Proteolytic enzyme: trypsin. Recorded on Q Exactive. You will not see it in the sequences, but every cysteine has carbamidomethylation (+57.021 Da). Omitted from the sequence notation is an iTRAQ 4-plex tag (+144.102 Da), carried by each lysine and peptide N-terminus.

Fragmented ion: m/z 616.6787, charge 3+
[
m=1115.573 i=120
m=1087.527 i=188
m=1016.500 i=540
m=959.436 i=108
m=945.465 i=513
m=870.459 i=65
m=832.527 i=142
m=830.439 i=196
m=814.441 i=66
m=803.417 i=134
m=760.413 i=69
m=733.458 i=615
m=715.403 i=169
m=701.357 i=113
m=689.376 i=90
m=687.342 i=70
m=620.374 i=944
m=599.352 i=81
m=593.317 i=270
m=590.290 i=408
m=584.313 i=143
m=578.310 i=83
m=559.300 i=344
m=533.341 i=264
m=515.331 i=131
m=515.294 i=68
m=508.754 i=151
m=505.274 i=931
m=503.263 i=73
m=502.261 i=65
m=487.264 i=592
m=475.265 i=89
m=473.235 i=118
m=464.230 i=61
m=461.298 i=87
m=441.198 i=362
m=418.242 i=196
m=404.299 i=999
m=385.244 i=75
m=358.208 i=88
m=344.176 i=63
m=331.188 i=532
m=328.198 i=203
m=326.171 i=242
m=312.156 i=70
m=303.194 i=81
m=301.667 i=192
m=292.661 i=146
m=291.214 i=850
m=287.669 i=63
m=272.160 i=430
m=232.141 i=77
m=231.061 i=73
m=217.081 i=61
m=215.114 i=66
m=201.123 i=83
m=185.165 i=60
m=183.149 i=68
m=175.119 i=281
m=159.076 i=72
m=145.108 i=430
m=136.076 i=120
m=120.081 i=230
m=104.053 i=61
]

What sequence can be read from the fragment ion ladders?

Precursor: m/z 616.6787; charge: 3+; neutral mass: 1847.014 Da.

The y series goes from the C-terminus, and its starting value is water plus a proton (19.018):
y1 291.214: +272.196 = K(+144.10)
y2 404.299: +113.085 = L/I
y3 533.341: +129.042 = E
y4 620.374: +87.033 = S
y5 733.458: +113.084 = L/I
y6 832.527: +99.069 = V
Whole peptide (MH+) minus the last y ion: 1015.49 = a stretch of undetermined residues

b ions in order from the N-terminus, measured from a proton (1.007):
b(n) 418.242: +417.235 = tentatively C(+57.02) + L/I, after taking off the terminal +144.10, order unknown
b(n) 505.274: +87.032 = S
b(n) 830.439: +325.165 = a stretch of undetermined residues
b(n) 945.465: +115.026 = D
b(n) 1016.500: +71.035 = A
b(n) 1115.573: +99.073 = V

Together the steps give [gap 417.235]S[gap 325.165]DAVLSELK, with each open stretch written as its mass. Mass does not tell L from I, so L stands for either.

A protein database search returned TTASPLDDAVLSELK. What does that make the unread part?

[+144.1021]-TTA weighs 417.235, for the gap of 417.235.
PLD weighs 325.164, for the gap of 325.165.
Calculated mass 1847.013 Da; observed 1847.014 Da.

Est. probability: 99%
Marked peaks: 145.108 whole tag, 159.076 internal-AS, 201.123 internal-LS, 217.081 internal-SE, 231.061 internal-DD, 291.214 y1+, 326.171 internal-PLD, 404.299 y2+, 418.242 b3+, 441.198 internal-PLDD, 487.264 b4-H2O+, 505.274 b4+, 515.331 y3-H2O+, 533.341 y3+, 584.313 b5-H2O+, 620.374 y4+, 733.458 y5+, 830.439 b7+, 832.527 y6+, 945.465 b8+, 1016.500 b9+, 1115.573 b10+